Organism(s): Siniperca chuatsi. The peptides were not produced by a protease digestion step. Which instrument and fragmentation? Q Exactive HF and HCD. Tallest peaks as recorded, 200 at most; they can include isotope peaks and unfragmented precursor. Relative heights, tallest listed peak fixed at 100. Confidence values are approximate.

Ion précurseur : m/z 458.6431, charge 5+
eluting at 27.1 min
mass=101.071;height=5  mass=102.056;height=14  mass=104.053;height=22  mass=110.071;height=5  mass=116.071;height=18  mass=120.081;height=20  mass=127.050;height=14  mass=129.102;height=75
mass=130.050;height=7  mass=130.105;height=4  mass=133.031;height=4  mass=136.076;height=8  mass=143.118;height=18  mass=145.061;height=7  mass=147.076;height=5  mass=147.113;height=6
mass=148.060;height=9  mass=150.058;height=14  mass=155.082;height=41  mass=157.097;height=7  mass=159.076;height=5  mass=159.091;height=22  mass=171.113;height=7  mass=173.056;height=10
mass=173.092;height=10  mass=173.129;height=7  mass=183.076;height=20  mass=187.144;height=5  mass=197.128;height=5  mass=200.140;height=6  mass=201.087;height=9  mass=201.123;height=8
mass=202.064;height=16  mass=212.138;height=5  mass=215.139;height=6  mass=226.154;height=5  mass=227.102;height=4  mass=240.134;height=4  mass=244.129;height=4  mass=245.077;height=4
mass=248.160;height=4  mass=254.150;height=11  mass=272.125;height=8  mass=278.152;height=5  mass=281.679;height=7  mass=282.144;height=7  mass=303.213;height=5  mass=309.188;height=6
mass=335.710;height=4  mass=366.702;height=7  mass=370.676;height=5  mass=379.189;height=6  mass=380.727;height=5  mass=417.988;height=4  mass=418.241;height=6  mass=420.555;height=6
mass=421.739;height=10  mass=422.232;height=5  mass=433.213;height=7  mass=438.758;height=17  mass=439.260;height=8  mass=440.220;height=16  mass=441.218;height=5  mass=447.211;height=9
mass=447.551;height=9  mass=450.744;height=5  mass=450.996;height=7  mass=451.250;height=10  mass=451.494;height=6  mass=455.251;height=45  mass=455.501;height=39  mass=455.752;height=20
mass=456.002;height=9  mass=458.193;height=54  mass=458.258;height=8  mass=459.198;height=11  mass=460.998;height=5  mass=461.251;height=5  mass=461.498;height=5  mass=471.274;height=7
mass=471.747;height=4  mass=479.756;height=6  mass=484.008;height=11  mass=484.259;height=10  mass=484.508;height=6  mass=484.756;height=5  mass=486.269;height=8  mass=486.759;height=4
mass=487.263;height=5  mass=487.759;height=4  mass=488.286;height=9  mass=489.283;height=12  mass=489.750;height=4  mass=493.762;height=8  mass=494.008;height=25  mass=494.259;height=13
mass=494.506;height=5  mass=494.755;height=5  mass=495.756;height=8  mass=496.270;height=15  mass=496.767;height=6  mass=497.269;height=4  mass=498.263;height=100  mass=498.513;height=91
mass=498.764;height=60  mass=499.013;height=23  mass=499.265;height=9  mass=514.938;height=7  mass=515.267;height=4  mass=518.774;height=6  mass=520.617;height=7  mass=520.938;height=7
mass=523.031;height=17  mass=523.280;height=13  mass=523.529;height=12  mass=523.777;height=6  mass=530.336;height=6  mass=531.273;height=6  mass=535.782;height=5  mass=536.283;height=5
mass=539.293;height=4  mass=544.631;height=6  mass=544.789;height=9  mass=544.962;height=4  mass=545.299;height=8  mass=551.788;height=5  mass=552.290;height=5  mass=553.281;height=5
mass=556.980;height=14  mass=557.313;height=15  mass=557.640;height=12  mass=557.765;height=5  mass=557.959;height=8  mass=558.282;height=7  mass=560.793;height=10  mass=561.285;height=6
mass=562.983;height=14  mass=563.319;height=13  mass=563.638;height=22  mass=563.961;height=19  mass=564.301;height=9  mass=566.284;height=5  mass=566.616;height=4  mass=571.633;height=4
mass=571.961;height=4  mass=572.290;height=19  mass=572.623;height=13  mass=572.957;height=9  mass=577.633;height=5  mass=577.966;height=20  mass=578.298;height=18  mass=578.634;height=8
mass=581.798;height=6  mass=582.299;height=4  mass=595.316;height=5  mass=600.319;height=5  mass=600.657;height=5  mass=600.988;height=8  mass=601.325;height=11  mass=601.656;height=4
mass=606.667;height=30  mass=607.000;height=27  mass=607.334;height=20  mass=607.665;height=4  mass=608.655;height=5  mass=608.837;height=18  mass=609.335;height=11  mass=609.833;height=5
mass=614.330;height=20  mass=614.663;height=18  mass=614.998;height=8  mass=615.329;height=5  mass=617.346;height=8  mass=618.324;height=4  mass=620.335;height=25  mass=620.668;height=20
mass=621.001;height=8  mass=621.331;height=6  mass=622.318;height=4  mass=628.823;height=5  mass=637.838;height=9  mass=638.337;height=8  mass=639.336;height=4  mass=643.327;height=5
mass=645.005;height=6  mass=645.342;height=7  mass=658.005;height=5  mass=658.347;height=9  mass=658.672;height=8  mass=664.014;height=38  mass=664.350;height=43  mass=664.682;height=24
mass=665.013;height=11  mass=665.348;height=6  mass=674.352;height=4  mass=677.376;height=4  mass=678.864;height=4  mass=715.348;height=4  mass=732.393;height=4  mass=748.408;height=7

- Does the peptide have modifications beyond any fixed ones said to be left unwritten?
  Nope.

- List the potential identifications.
  EAVGDWRKNIEDKADRKKM
Conf.: firm

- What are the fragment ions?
  102.056 → a1
104.053 → imm(M)
150.058 → y1
159.091 → imm(W)
173.092 → a2
183.076 → b2-H2O
201.087 → b2
278.152 → y2
281.679 → y4^2
282.144 → b3-H2O
438.758 → y7^2
439.260 → y7^2 M+1
471.747 → b8^2
487.263 → y8-H2O^2
496.270 → y8^2
544.631 → y13^3
544.962 → y13^3 M+1
545.299 → y13^3 M+2
551.788 → y9-H2O^2
552.290 → y9-H2O^2 M+1
560.793 → y9^2
606.667 → y14^3
607.000 → y14^3 M+1
607.334 → y14^3 M+2
607.665 → y14^3 M+3
645.005 → y15^3
645.342 → y15^3 M+1
664.014 → y16^3
664.350 → y16^3 M+1
664.682 → y16^3 M+2
665.013 → y16^3 M+3
674.352 → y11^2
677.376 → y5
748.408 → y6

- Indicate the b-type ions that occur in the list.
  b2 and b8.

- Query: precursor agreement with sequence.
  Expected m/z 458.6412; deviation +4.2 ppm.

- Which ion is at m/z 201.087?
  The peak at m/z 201.087 is assigned to b2, which represents the first 2 residues (EA), charge 1+.

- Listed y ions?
  y1, y2, y4, y5, y6, y7, y8, y9, y11, y13, y14, y15 and y16.